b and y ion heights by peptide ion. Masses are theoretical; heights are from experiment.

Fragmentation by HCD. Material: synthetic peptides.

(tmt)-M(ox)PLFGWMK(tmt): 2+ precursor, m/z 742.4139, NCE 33
376.276 37 y1
377.206 97 b1
474.258 2 b2
507.316 30 y2
554.315 17 y7^2
587.342 10 b3
693.396 17 y3
734.411 11 b4
750.417 52 y4
791.432 4 b5
897.485 32 y5
977.512 3 b6
1010.569 5 y6
1107.622 100 y7

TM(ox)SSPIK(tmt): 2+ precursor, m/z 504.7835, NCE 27
249.090 45 b2
336.122 11 b3
376.276 17 y1
423.154 22 b4
489.360 3 y2
586.413 100 y3
633.291 2 b6
673.445 19 y4
760.477 57 y5

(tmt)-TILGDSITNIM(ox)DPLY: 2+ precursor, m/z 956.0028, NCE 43
182.081 7 y1
295.165 18 y2
331.218 65 b1
392.218 18 y3
444.302 76 b2
557.386 49 b3
614.407 20 b4
729.434 100 b5
816.466 82 b6
929.551 16 b7
1030.598 8 b8
1144.641 13 b9